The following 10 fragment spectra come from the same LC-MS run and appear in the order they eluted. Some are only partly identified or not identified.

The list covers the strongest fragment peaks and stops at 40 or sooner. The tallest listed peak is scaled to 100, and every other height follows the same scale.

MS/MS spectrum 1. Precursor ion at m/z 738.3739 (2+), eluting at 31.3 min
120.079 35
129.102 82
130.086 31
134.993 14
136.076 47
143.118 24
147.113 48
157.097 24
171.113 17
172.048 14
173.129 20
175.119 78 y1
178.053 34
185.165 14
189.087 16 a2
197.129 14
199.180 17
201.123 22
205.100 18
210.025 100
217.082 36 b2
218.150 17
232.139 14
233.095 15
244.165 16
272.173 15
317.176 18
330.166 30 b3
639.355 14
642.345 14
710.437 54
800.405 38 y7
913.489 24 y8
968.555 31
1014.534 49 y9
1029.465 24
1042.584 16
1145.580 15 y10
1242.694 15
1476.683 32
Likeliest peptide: SELMTLSSHVQSR picked at isotope +1
Posterior probability: 99%

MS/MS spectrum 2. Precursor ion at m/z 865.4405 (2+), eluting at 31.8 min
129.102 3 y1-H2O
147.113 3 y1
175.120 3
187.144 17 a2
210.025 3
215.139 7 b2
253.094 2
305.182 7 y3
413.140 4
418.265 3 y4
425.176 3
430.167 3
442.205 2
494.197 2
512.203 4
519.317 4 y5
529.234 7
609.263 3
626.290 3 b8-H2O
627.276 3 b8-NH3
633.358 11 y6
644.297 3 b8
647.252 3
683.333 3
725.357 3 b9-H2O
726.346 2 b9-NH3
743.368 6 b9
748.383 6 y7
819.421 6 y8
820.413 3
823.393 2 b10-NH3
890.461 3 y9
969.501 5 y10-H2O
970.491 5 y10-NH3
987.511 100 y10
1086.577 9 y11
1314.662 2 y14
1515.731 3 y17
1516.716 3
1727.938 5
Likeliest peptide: TLSGGGGNVPAADNTLGTK
Posterior probability: 99%

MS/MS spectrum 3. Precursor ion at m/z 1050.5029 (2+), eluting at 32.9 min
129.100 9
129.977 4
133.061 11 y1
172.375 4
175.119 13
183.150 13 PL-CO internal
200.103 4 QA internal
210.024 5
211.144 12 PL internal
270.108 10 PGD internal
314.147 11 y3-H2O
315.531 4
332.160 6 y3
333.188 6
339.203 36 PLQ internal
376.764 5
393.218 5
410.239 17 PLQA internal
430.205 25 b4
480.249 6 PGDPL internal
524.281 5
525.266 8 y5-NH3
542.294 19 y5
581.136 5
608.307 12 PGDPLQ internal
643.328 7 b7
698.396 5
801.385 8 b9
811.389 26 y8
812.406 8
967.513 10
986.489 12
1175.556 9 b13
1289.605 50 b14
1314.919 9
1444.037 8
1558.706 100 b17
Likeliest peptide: RSADGGVSATTTANPGDPLQAN
Posterior probability: 90%

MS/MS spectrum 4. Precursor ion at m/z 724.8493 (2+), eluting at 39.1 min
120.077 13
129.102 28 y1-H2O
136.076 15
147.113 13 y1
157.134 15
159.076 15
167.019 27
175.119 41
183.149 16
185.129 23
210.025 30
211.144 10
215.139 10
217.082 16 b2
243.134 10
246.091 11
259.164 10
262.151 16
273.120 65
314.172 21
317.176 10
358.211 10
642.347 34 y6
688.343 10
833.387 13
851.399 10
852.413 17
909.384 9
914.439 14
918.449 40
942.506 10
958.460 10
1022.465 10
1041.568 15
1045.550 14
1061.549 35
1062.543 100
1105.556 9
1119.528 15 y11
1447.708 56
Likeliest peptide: TDLGGTS[+27.9949]FPPETAK
Posterior probability: 20%
Not ruled out: TDLGGT[+27.9949]SFPPETAK [15%]
Too few site-determining ions to place the modification firmly.

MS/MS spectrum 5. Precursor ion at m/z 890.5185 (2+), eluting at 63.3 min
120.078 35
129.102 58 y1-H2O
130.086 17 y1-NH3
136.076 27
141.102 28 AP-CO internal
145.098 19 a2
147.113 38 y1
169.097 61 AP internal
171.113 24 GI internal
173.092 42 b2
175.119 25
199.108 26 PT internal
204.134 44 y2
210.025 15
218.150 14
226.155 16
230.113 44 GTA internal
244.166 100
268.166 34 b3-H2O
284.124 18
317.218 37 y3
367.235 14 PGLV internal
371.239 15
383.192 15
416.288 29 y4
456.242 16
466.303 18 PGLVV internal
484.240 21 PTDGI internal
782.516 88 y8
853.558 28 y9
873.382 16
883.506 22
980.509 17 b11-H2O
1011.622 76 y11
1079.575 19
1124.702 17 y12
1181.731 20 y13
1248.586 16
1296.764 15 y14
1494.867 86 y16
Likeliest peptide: TALPTDGIGTAPGLVVIGK
Posterior probability: 99%

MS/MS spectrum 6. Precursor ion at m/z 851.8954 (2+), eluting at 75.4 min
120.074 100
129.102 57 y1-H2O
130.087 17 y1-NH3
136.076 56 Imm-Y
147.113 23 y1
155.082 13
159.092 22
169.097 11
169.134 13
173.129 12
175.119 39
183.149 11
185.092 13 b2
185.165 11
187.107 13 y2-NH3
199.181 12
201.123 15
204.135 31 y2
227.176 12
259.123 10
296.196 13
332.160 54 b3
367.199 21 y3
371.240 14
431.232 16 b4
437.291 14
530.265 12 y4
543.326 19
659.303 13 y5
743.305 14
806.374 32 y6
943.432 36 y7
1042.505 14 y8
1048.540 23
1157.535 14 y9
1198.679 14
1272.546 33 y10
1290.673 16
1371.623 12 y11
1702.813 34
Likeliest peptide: [+27.9949]-GVFVDDVHFEYYGK
Posterior probability: 90%

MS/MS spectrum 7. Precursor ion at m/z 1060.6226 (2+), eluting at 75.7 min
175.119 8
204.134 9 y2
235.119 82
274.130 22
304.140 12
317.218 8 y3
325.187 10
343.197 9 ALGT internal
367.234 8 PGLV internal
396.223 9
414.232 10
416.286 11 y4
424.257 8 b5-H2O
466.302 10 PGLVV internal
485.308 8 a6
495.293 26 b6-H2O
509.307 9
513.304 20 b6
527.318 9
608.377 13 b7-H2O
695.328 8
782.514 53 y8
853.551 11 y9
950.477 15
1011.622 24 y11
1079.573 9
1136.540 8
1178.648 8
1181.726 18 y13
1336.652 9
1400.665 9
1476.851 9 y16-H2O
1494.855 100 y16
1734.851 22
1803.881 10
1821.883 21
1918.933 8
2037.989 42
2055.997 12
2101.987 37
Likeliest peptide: VALGTALPTDGIGTAPGLVVIGK
Posterior probability: 90%

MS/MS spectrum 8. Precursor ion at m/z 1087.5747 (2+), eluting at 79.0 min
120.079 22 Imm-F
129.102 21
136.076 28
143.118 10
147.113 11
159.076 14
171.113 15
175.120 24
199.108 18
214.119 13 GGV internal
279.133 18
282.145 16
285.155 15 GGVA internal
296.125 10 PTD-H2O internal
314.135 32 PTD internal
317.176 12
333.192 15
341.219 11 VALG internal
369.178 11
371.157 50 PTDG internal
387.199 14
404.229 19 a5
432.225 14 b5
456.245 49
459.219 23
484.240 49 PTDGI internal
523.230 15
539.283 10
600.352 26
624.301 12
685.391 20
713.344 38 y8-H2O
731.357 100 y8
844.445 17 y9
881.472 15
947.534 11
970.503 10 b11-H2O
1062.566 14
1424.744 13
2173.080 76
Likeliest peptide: FGGVAPTTSVALGTALPTDGIGTA
Posterior probability: 60%

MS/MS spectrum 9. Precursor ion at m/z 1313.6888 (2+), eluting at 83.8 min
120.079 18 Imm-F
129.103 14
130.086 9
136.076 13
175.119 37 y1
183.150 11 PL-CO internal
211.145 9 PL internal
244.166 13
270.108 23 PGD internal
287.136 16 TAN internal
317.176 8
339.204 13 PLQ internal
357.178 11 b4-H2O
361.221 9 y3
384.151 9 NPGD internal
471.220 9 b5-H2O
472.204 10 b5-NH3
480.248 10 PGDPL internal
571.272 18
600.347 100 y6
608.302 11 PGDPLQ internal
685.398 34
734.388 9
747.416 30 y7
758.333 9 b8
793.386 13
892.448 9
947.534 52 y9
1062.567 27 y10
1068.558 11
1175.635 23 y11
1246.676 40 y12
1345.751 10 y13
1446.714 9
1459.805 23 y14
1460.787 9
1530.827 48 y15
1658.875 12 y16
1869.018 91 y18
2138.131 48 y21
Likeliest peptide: TTTANPGDPLQANVAIDSLFPAASVR
Posterior probability: 99%

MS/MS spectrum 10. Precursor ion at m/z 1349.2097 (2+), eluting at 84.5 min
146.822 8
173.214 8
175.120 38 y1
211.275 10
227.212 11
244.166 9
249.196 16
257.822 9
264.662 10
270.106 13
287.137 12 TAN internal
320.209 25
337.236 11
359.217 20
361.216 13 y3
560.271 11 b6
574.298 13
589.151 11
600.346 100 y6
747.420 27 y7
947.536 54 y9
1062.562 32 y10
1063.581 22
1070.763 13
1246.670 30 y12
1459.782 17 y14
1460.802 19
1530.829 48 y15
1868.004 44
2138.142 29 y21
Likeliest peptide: ATTTANPGDPLQANVAIDSLFPAASVR
Posterior probability: 90%

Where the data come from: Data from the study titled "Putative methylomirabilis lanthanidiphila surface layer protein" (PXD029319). The biological material was derived from Candidatus Methylomirabilis lanthanidiphila. The sample: material: enriched S-layer patches from bioreactor enrichment culture; medium: nitrite mineral medium with methane; extract: S-layer enrichment (SDS boiling, ultracentrifugation). Protein digestion was performed with trypsin. Mass spectrometer used: Q Exactive.